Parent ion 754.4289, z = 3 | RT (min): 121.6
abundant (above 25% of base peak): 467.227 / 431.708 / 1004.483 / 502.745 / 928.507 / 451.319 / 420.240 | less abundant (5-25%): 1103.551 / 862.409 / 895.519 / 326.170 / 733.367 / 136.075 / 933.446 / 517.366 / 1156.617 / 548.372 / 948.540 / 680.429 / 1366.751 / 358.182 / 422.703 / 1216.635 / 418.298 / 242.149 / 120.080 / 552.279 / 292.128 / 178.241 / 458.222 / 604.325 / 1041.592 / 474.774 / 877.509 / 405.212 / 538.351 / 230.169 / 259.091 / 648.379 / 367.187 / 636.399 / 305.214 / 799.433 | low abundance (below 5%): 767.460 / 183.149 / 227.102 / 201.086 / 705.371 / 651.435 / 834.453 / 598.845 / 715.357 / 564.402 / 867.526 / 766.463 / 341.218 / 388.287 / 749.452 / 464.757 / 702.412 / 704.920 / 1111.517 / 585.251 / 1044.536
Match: [TMTpro]-LVYSQPLDLPESVEVIR
Confidence: 0.99
Chemical formula: C97[13C]7H170N22[15N]2O31
Theoretical neutral mass: 2260.2639 Da
Precursor mass error: +0.4 ppm
Share of listed intensity explained: 21%
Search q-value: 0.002
Peak annotations: 136.075 Y immonium | 305.214 whole tag | 418.298 b1 | 464.757 y8^2 | 517.366 b2 | 680.429 b3 | 702.412 y6 | 749.452 b4-18 | 767.460 b4 | 867.526 a5 | 877.509 b5-18 | 895.519 b5 | 928.507 y8 | 1041.592 y9 | 1156.617 y10 | 1366.751 y12

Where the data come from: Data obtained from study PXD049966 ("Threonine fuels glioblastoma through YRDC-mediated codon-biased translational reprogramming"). Material from Homo sapiens was analysed. The study asks how threonine and the tRNA t6A-modifying enzyme YRDC support elevated translation in glioblastoma stem cells. Proteomes of patient-derived glioblastoma stem cells grown in control or threonine-altered medium were compared using multiplexed TMTpro labelling. Sample details: strain: GSC456; material: glioblastoma stem cells; health: glioblastoma; fraction: 04. The protein sample was treated with trypsin for digestion. MS/MS on Orbitrap Fusion Lumos, fragmentation by HCD.